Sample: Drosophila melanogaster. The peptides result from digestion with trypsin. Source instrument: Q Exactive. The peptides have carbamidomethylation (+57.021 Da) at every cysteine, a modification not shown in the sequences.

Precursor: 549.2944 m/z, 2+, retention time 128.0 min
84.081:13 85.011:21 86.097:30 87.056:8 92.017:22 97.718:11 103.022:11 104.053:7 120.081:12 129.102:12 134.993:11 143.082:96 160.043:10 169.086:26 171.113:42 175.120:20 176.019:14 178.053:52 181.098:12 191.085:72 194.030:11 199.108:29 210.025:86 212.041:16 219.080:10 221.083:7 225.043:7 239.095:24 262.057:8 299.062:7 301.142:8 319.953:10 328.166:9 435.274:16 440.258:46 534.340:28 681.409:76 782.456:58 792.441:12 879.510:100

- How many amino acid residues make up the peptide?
  Number of residues: 9.

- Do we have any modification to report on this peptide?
  No modifications to list.

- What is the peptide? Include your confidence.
  SMPTFVFLR (confident)

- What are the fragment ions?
  86.097 = imm(L/I) | 104.053 = imm(M) | 120.081 = imm(F) | 171.113 = int PT-CO | 175.120 = y1 | 181.098 = int PT-H2O | 191.085 = a2 | 199.108 = int PT | 219.080 = b2 | 435.274 = y3 | 440.258 = y7++ | 534.340 = y4 | 681.409 = y5 | 782.456 = y6 | 879.510 = y7

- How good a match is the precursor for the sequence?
  Theory gives m/z 549.2942; the error is then +0.3 ppm.

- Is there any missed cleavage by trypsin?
  None.

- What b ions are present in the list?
  b2.

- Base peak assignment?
  m/z 879.510 = y7; the last 7 residues (PTFVFLR), charge 1+.